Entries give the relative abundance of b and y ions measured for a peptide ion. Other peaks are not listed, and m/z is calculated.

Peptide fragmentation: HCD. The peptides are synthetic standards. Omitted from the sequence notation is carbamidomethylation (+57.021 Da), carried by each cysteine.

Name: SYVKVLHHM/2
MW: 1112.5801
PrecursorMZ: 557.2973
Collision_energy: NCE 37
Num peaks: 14
150.058 5 y(1)
251.103 74 b(2)
287.117 100 y(2)
350.171 11 b(3)
382.715 8 y(6)++
424.176 42 y(3)
432.250 4 y(7)++
537.260 22 y(4)
577.334 13 b(5)
636.329 38 y(5)
690.419 10 b(6)
764.424 39 y(6)
827.477 31 b(7)
863.492 20 y(7)

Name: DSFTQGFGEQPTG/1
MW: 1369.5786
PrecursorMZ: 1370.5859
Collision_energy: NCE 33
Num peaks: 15
177.087 45 y(2)
203.066 8 b(2)
274.140 100 y(3)
350.135 20 b(3)
402.198 22 y(4)
451.182 32 b(4)
579.241 12 b(5)
588.262 3 y(6)
636.262 41 b(6)
735.331 10 y(7)
783.331 19 b(7)
792.352 11 y(8)
840.352 10 b(8)
969.395 11 b(9)
1097.453 4 b(10)

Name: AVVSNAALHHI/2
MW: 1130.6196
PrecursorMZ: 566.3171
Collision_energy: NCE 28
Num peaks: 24
132.102 2 y(1)
171.113 83 b(2)
269.161 17 y(2)
270.181 28 b(3)
357.213 9 b(4)
388.214 11 y(7)++
406.220 23 y(3)
431.730 27 y(8)++
432.240 9 b(9)++
471.256 2 b(5)
481.264 100 y(9)++
500.770 7 b(10)++
519.304 15 y(4)
530.799 11 y(10)++
542.293 7 b(6)
590.341 28 y(5)
613.330 3 b(7)
661.378 21 y(6)
726.414 1 b(8)
775.421 27 y(7)
862.453 81 y(8)
863.473 25 b(9)
961.521 51 y(9)
1000.532 1 b(10)

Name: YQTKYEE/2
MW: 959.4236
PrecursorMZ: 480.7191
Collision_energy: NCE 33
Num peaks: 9
148.060 52 y(1)
277.103 10 y(2)
292.129 46 b(2)
440.166 24 y(3)
521.272 6 b(4)
568.261 33 y(4)
669.309 100 y(5)
684.335 7 b(5)
797.368 22 y(6)

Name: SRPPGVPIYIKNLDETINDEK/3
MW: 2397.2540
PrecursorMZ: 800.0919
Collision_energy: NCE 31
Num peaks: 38
147.113 49 y(1)
244.140 57 b(2)
276.155 78 y(2)
346.198 69 b(7)++
391.182 26 y(3)
402.740 27 b(8)++
484.272 55 b(9)++
495.267 10 b(5)
505.225 46 y(4)
540.814 14 b(10)++
594.336 96 b(6)
604.861 7 b(11)++
618.309 23 y(5)
659.828 40 y(11)++
661.883 53 b(12)++
716.370 10 y(12)++
718.425 18 b(13)++
719.357 36 y(6)
775.938 25 b(14)++
797.902 10 y(13)++
804.473 100 b(8)
840.459 10 b(15)++
848.400 39 y(7)
890.983 10 b(16)++
902.970 9 y(15)++
947.525 8 b(17)++
963.427 67 y(8)
967.536 98 b(9)
1004.547 11 b(18)++
1062.060 25 b(19)++
1076.511 46 y(9)
1078.068 36 y(19)++
1080.620 91 b(10)
1126.582 6 b(20)++
1190.554 94 y(10)
1208.715 19 b(11)
1318.649 40 y(11)
1431.733 11 y(12)

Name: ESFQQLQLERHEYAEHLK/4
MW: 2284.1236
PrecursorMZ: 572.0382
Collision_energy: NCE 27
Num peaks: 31
147.113 21 y(1)
217.082 6 b(2)
260.197 7 y(2)
297.152 3 y(7)+++
397.256 4 y(3)
437.886 4 y(10)+++
445.224 3 y(7)++
475.581 6 y(11)+++
509.251 6 b(12)+++
513.754 49 y(8)++
518.267 64 y(12)+++
526.298 3 y(4)
555.962 82 y(13)+++
591.804 6 y(9)++
597.336 6 y(5)
598.648 100 y(14)+++
620.267 4 b(5)
630.323 18 b(10)++
641.334 78 y(15)+++
656.326 12 y(10)++
690.357 70 y(16)+++
712.868 36 y(11)++
713.680 6 b(17)+++
719.368 18 y(17)+++
760.399 6 y(6)
776.897 31 y(12)++
833.439 12 y(13)++
889.441 6 y(7)
897.468 10 y(14)++
1013.474 3 b(16)++
1026.500 3 y(8)

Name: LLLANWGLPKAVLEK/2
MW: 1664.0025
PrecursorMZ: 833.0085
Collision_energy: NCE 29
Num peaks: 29
147.113 25 y(1)
227.175 100 b(2)
276.155 21 y(2)
340.259 46 b(3)
389.239 29 y(3)
411.297 11 b(4)
488.308 11 y(4)
525.340 7 b(5)
559.345 12 y(5)
570.842 5 y(10)++
627.864 24 y(11)++
663.382 36 y(12)++
687.440 2 y(6)
711.419 18 b(6)
719.924 58 y(13)++
768.440 10 b(7)
776.466 13 y(14)++
784.493 92 y(7)
881.524 5 b(8)
897.577 16 y(8)
954.598 95 y(9)
1140.678 47 y(10)
1177.709 4 b(11)
1254.720 41 y(11)
1276.778 9 b(12)
1325.758 29 y(12)
1389.862 4 b(13)
1438.842 11 y(13)
1518.904 4 b(14)

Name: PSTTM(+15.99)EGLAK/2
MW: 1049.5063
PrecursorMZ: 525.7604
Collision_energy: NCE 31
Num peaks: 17
147.113 51 y(1)
185.092 59 b(2)
218.150 32 y(2)
286.140 8 b(3)
331.234 6 y(3)
383.194 7 y(7)++
387.187 5 b(4)
388.255 13 y(4)
433.718 5 y(8)++
663.265 6 b(6)
664.333 21 y(6)
720.287 11 b(7)
765.381 31 y(7)
833.371 8 b(8)
866.429 68 y(8)
904.408 5 b(9)
953.461 100 y(9)